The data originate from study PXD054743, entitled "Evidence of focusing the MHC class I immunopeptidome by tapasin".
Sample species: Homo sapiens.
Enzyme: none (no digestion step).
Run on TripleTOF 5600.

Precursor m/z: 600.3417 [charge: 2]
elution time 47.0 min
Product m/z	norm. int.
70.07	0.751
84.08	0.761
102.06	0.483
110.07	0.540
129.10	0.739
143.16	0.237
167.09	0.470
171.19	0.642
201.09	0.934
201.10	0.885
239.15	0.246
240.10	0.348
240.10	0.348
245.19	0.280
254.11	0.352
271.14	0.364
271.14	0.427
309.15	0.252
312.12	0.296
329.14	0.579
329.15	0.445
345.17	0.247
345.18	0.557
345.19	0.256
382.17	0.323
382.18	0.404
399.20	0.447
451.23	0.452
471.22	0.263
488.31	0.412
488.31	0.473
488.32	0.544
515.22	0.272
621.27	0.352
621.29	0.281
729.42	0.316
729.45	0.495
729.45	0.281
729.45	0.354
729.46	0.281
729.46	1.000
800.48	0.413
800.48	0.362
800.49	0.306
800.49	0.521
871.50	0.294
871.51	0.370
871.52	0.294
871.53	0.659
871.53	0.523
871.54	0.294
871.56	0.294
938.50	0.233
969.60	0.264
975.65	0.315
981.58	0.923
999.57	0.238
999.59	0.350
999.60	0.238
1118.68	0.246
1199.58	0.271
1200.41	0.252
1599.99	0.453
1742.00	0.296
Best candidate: AEQAAQLSRLL (prob. 0.99)
Chemical formula: C51H90N16O17 | Monoisotopic mass: 1198.6670 Da | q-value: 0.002 | From protein: E3 ubiquitin-protein ligase TRIM41 (TRIM41, Q8WV44) | Observed mass: 1198.669 Da
Ion assignments: y2 (245.19), y4 (488.32), y6 (729.46), y7 (800.49), y8 (871.54), y9 (999.60), b2 (201.09), b3 (329.15), b5 (471.22), y9-H2O (981.58), b3-NH3 (312.12), b4-H2O (382.17), int QAAQ (399.20)